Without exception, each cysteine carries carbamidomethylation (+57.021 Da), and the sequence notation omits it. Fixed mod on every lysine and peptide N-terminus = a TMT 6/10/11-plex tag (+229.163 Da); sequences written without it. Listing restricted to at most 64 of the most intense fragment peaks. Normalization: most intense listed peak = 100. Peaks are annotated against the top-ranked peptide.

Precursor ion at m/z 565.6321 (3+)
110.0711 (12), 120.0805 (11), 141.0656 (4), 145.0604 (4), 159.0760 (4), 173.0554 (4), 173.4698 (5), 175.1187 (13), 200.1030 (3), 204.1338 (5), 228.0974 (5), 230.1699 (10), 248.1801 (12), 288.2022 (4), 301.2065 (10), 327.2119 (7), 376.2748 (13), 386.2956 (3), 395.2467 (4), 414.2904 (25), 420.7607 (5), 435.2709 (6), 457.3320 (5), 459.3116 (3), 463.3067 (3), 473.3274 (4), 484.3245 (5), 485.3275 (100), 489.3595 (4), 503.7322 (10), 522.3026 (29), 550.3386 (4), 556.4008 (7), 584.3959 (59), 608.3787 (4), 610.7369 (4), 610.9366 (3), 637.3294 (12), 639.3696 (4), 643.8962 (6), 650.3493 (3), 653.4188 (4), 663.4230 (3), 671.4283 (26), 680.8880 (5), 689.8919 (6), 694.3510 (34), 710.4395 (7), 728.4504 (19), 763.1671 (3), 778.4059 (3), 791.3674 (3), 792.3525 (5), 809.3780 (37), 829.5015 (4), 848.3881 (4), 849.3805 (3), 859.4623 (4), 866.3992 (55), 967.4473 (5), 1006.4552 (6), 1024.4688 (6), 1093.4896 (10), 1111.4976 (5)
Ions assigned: [(175.12, "y1 +R"), (288.20, "y2 +L"), (435.27, "y3 +F"), (522.30, "y4 +S"), (637.33, "y5 +D"), (694.35, "y6 +G"), (809.38, "y7 +N[Deamidated]"), (866.40, "y8 +G"), (967.45, "y9 +T"), (1024.47, "y10 +G"), (1111.50, "y11 +S"), (301.21, "b1 +A"), (414.29, "b2 +I"), (485.33, "b3 +A"), (584.40, "b4 +V"), (671.43, "b5 +S"), (728.45, "b6 +G"), (829.50, "b7 +T"), (791.37, "y7-H2O"), (792.35, "y7-NH3"), (848.39, "y8-H2O"), (849.38, "y8-NH3"), (1006.46, "y10-H2O"), (503.73, "y10-H2O++"), (1093.49, "y11-H2O"), (653.42, "b5-H2O"), (710.44, "b6-H2O"), (386.30, "a2"), (457.33, "a3"), (556.40, "a4"), (141.07, "int GT-H2O"), (145.06, "int SG"), (159.08, "int GT"), (173.06, "int GN[Deamidated]"), (120.08, "imm(F)"), (230.17, "whole tag")]
Matches:
#1 AIAVSGTGN[Deamidated]GDSFLR, very strong
Formula: C70[13C]4H120N19[15N]O25
Calculated mass: 1693.8838 Da
Share of listed intensity explained: 79%
Bonds covered: 14 of 14
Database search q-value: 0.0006
Protein: L-asparaginase-like protein (CTHT_0041660, G0SAB3)
Residues: 339-353
Protein's organism: Chaetomium thermophilum
Observed mass: 1693.874 Da
Order taken from the database: none

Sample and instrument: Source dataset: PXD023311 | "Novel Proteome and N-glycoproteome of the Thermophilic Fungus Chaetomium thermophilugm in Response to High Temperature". This sample is of Thermochaetoides thermophila origin. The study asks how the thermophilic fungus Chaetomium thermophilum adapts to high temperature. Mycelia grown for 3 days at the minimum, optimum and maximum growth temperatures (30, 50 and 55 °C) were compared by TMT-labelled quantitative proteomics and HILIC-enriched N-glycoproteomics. Experimental condition: strain: CGMCC 3.17990; material: mycelium; medium: CCM medium; time: 3 days growth; temperature: 30, 50 and 55 °C mixed in one TMT set; fraction: 18. Digestion of the proteins employed trypsin. Fragmentation was carried out by HCD, with Q Exactive Plus as the instrument.